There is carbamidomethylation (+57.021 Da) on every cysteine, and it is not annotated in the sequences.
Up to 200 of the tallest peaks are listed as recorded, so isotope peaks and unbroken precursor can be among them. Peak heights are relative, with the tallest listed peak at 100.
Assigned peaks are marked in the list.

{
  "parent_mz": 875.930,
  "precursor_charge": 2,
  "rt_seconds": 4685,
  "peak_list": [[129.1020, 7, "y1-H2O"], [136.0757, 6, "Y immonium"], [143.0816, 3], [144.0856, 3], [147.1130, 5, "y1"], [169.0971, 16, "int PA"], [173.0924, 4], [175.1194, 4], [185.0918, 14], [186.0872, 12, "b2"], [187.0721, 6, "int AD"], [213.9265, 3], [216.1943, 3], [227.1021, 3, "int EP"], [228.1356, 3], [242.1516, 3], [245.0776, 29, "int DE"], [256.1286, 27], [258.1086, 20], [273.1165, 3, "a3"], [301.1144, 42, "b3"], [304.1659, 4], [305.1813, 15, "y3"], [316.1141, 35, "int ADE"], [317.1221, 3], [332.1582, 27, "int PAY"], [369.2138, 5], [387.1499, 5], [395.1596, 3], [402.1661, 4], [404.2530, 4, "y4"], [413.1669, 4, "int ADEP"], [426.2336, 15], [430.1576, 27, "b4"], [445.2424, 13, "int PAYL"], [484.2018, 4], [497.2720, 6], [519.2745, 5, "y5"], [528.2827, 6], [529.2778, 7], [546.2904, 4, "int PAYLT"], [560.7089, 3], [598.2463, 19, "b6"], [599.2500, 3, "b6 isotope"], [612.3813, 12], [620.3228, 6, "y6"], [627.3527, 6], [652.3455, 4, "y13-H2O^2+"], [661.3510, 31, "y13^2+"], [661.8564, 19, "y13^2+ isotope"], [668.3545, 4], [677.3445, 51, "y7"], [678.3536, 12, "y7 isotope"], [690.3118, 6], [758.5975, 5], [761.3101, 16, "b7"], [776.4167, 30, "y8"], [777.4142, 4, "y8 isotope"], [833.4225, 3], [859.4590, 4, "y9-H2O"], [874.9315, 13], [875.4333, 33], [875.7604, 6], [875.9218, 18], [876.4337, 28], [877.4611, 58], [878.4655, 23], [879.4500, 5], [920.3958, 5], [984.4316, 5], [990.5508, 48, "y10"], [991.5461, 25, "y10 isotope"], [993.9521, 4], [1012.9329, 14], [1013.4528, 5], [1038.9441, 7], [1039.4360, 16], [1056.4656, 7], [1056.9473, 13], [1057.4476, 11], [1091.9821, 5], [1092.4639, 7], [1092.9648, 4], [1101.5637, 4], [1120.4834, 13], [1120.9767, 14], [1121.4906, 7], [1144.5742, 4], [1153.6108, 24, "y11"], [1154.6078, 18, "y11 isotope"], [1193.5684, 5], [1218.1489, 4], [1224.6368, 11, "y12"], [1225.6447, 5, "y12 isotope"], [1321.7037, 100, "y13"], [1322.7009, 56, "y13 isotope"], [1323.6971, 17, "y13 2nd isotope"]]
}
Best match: [+43.0058]-AADEPAYLTVGTDVSAK 0.99
Elemental formula: C75H119N19O29; Monoisotopic mass: 1749.8421 Da; Intensity explained: 59%; Order not fixed by the main ion series: A1-A2, L8-T9, S15-A16

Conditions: Material from Homo sapiens was analysed. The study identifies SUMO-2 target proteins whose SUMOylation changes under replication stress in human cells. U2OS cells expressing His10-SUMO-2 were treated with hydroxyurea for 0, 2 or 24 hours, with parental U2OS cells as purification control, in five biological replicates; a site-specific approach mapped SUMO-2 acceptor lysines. The protein sample was treated with trypsin for digestion. MS/MS fragmentation: HCD.